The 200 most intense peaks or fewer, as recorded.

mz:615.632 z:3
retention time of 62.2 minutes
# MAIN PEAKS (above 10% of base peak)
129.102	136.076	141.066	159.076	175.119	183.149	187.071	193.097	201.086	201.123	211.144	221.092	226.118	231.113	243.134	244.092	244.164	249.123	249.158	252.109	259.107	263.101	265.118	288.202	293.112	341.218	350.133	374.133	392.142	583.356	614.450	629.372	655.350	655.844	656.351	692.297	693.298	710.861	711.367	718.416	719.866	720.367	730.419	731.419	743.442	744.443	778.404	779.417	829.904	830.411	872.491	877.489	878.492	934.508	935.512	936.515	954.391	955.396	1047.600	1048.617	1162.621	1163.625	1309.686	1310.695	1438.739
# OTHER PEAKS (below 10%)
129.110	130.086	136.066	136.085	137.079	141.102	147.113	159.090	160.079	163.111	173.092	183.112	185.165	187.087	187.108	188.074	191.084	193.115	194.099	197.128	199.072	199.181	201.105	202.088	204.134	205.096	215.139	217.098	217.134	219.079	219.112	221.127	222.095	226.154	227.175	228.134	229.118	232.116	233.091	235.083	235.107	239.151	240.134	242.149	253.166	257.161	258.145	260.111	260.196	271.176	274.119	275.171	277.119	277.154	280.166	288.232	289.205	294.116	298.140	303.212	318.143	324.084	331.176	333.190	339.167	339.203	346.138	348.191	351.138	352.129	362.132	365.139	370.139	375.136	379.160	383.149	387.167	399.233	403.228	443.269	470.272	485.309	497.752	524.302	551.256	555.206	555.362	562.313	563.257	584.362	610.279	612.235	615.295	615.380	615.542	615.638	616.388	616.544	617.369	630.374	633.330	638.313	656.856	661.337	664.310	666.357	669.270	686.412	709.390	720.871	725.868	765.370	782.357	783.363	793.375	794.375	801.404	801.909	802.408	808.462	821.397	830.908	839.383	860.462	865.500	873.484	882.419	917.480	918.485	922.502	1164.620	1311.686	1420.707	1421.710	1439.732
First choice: DAGYEFDICLTSVQKR (high, 99%)
Theoretical neutral mass: 1843.8774 Da; Share of listed intensity explained: 38%; Backbone bonds with an ion: 11 of 15; Organism: Homo sapiens
Ions assigned:
- y8, 934.508
- a2, 159.076
- Y immonium, 136.076
- y8 13C, 935.512
- b2, 187.071
- y10, 1162.621
- y12^2, 719.866
- y9, 1047.600
- y11^2, 655.350
- y11, 1309.686
- y1, 175.119
- y14^2, 829.904
- y12^2 13C, 720.367
- y10 13C, 1163.625
- b3, 244.092
- internal GYE, 350.133
- y14^2 13C, 830.411
- y11 13C, 1310.695
- internal EFD, 392.142
- internal EFD-H2O, 374.133
- y8 13C2, 936.515
- y12-H2O^2, 710.861
- y12, 1438.739
- y12-H2O^2 13C, 711.367
- y6, 718.416
- y8-NH3, 917.480
- y14^2 13C2, 830.908
- y12 13C, 1439.732
- y10 13C2, 1164.620
- y5, 617.369
- y9^2, 524.302
- y13^2, 801.404
- y12^2 13C2, 720.871
- y8-NH3 13C, 918.485
- internal EFD-H2O 13C, 375.136
- y13^2 13C, 801.909
- y14-NH3^2, 821.397
- y12-NH3, 1421.710
- y4-NH3^2, 257.161
- y13^2 13C2, 802.408
- internal GYE 13C, 351.138
- y12-H2O, 1420.707
- a2 13C, 160.079
- Y immonium 13C, 137.079
- internal YEFD, 555.206
- y2, 303.212
- b2 13C, 188.074

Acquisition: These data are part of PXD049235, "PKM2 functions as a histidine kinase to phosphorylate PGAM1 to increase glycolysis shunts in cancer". Sample origin: Homo sapiens. Conditions of this sample: strain: A549; material: cells; extract: PGAM1 immunoprecipitate, in-gel digest. Digest: trypsin. Instrument and fragmentation method: Q Exactive HF, HCD.